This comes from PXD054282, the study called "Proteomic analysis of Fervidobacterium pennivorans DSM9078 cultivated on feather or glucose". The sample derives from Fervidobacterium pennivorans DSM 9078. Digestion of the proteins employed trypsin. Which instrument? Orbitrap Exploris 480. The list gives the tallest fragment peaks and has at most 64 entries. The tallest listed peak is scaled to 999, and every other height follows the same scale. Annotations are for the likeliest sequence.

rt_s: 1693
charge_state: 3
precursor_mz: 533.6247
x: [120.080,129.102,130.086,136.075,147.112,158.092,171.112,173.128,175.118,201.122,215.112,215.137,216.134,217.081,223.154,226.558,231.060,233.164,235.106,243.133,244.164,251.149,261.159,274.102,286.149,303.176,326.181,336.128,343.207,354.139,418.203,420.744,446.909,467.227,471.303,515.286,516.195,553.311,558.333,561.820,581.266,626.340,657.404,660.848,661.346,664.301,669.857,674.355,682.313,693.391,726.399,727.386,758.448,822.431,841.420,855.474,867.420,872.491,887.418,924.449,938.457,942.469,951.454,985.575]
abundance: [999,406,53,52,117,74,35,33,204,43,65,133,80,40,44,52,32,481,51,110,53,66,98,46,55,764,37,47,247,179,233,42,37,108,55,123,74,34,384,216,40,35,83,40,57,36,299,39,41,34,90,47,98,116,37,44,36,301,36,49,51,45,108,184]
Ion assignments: 120.08 imm F, 158.09 y1-NH3+, 173.13 LS-CO internal, 175.12 y1+, 201.12 LS internal, 216.13 SK internal, 217.08 SE internal, 223.15 HL-CO internal, 233.16 a2+, 251.15 HL internal, 261.16 b2+, 326.18 y3-NH3+, 336.13 SEH-H2O internal, 343.21 y3+, 354.14 SEH internal, 446.91 y12+++, 471.30 y4+, 553.31 y10-NH3++, 558.33 y5+, 561.82 y10++, 626.34 y11++, 657.40 y6+, 660.85 y12-H2O++, 661.35 y12-NH3++, 669.86 y12++, 726.40 y13++, 758.45 y7+, 841.42 b7+, 872.49 y8+, 924.45 b8-H2O+, 942.47 b8+, 985.58 y9+
Match: FLSEHLNTVSKPAR [99%]
Cleavages seen: 12 of 13
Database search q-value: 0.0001
Neutral mass: 1597.852 Da
Order taken from the database: P12-A13